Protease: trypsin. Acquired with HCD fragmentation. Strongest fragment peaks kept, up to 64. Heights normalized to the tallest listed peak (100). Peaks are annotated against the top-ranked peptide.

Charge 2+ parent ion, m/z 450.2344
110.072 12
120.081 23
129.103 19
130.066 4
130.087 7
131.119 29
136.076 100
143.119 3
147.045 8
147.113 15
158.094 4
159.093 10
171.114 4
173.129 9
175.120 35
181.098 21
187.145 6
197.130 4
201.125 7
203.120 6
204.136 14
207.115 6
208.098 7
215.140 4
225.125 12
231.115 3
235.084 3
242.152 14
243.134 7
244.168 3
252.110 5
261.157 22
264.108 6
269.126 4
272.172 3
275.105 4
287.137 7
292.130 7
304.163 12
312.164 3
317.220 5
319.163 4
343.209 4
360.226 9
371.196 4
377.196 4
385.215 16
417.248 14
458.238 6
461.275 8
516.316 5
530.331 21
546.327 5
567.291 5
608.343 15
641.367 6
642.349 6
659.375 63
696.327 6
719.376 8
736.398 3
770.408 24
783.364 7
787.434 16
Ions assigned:
147.113	y(1)
204.136	y(2)
261.157	y(3)
360.226	y(4)
461.275	y(5)
608.343	y(6)
736.398	y(7)
292.130	b(2)
129.103	y(1)-H2O
130.087	y(1)-NH3
719.376	y(7)-NH3
275.105	b(2)-NH3
120.081	F immonium
136.076	Y immonium
Call: YQFTVGGK (confidence 0.99)
Mods: none
Molecular formula: C42H62N10O12
Calculated monoisotopic mass: 898.4549 Da
Cleavages seen: 7 of 7
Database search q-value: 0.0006
Neutral mass: 898.454 Da
Termini: one end was not made by the enzyme
Residues whose order the peaks leave open: none